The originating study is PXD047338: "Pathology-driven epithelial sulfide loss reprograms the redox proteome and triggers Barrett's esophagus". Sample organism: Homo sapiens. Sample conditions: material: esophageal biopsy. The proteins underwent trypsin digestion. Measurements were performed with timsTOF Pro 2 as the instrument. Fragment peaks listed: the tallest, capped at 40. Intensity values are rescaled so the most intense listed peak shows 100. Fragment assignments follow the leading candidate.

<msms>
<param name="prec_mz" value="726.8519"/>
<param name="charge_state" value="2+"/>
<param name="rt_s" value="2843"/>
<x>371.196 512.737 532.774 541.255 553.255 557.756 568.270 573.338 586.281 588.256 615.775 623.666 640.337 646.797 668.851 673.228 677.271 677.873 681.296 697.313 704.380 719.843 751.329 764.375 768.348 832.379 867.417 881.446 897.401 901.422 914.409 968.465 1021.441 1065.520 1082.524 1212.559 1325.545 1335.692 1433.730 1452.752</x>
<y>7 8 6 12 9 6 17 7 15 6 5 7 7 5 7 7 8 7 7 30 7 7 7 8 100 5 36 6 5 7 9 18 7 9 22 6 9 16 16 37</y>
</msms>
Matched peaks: 697.313 is y(6), 768.348 is y(7), 867.417 is y(8), 1082.524 is y(11), 371.196 is b(3), 586.281 is b(6), 751.329 is y(7)-NH3, 568.270 is b(6)-H2O
Assignment: LQEASGVADALQAR with an aluminium ion in place of three protons (+23.958 Da); the site is not settled, probability 40%